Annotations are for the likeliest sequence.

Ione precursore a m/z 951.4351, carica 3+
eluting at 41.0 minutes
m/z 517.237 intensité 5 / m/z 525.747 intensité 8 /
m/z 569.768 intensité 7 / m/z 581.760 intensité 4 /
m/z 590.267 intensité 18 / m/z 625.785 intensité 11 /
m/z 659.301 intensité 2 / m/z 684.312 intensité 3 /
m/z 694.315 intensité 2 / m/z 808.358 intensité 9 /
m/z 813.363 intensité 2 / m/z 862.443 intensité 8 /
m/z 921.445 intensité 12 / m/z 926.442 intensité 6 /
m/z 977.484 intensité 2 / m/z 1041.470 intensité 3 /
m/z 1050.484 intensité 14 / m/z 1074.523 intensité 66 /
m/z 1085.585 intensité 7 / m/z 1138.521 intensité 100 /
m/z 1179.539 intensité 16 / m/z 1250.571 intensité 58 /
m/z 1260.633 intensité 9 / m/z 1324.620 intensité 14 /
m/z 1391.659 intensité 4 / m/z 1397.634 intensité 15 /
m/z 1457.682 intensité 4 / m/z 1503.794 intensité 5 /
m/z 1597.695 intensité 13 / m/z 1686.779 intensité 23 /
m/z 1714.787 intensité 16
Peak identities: 684.312 [y5], 813.363 [y6], 926.442 [y7], 1041.470 [y8], 1138.521 [y9], 569.768 [y9^2], 1324.620 [y11], 694.315 [b6], 808.358 [b7], 921.445 [b8], 1050.484 [b9], 525.747 [b9^2], 1179.539 [b10], 590.267 [b10^2], 1250.571 [b11], 625.785 [b11^2], 1397.634 [b12], 1714.787 [b15], 862.443 [y7-CH4SO], 1074.523 [y9-CH4SO], 1391.659 [y12-CH4SO], 517.237 [b9-NH3^2], 581.760 [b10-NH3^2], 1597.695 [b14-H2O], 1686.779 [a15]
Candidates: {"RFDSSTNLEEAFMSVPDLETM[+15.9949]NFR": "99%"}
Elemental formula: C122H186N32O43S2 | Precursor mass error: +1.5 ppm | Share of listed intensity explained: 94% | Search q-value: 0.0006 | Observed mass: 2851.283 Da | Order not shown by the fragments: R1-T6, S14-V15, T20-R24

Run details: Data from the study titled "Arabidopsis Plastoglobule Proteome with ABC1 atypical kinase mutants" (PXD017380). Organism of origin: Arabidopsis thaliana. The proteins had been digested by trypsin. Analysis was carried out on Q Exactive.